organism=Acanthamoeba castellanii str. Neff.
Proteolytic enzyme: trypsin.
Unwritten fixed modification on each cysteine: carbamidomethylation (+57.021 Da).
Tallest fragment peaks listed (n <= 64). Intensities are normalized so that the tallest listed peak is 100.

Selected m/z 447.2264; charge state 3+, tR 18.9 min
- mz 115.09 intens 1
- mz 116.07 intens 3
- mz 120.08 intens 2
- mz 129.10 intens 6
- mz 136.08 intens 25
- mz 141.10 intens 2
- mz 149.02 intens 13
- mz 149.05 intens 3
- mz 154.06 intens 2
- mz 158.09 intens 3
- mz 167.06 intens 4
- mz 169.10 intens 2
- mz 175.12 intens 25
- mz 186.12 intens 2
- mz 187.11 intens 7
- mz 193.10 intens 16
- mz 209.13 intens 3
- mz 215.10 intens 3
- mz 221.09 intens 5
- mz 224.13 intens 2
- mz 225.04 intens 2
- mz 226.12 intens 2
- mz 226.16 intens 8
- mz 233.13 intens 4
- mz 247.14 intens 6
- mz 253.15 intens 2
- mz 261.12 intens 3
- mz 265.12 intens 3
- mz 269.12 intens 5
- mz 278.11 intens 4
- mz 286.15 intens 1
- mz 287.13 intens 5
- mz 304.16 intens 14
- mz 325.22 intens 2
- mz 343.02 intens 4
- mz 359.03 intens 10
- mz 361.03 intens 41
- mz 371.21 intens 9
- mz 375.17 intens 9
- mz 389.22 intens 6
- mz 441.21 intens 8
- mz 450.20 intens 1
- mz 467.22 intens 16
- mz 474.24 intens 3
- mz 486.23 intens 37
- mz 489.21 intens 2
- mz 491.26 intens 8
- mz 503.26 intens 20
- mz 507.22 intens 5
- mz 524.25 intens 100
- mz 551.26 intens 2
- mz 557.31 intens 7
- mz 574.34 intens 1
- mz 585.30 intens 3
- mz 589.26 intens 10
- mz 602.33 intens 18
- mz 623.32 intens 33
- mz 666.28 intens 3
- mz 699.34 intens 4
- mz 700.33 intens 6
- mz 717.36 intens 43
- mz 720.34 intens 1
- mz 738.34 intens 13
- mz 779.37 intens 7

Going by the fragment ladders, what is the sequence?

The precursor has m/z 447.2264 and charge 3+, which gives a neutral mass of 1338.657 Da.

Series: y; read from: C-terminus; start: water plus a proton (19.018):
y1 175.12: +156.10 = R
y2 304.16: +129.04 = E
y3 467.22: +163.06 = Y
y4 524.25: +57.03 = G
y5 623.32: +99.07 = V
y6 738.34: +115.02 = D
From the final y ion to the whole peptide (MH+): 601.32 = an unassigned stretch

b ladder from the N-terminus, baseline proton = 1.007:
b2 226.16: +225.15 = a gap (could be K + P, in either order)
b3 389.22: +163.06 = Y
b4 503.26: +114.04 = N
b5 602.33: +99.07 = V
b6 717.36: +115.03 = D

The steps fix {225.15}YNVDVGYER, where a mass stands for residues that they leave open.

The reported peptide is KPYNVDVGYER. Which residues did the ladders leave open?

- KP: calculated 225.148, observed 225.15
The whole peptide comes to 1338.657 Da, against 1338.657 measured.

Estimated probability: 0.99
Ions assigned:
175.12  y1
304.16  y2
467.22  y3
524.25  y4
623.32  y5
738.34  y6
226.16  b2
389.22  b3
503.26  b4
602.33  b5
717.36  b6
158.09  y1-NH3
286.15  y2-H2O
287.13  y2-NH3
450.20  y3-NH3
507.22  y4-NH3
720.34  y6-H2O
209.13  b2-NH3
371.21  b3-H2O
486.23  b4-NH3
585.30  b5-NH3
699.34  b6-H2O
700.33  b6-NH3
187.11  internal VD-CO
193.10  internal GY-CO
215.10  internal VD
221.09  internal GY
233.13  internal PY-CO
261.12  internal PY
278.11  internal YN
375.17  internal PYN
474.24  internal PYNV
589.26  internal PYNVD
136.08  imm. Y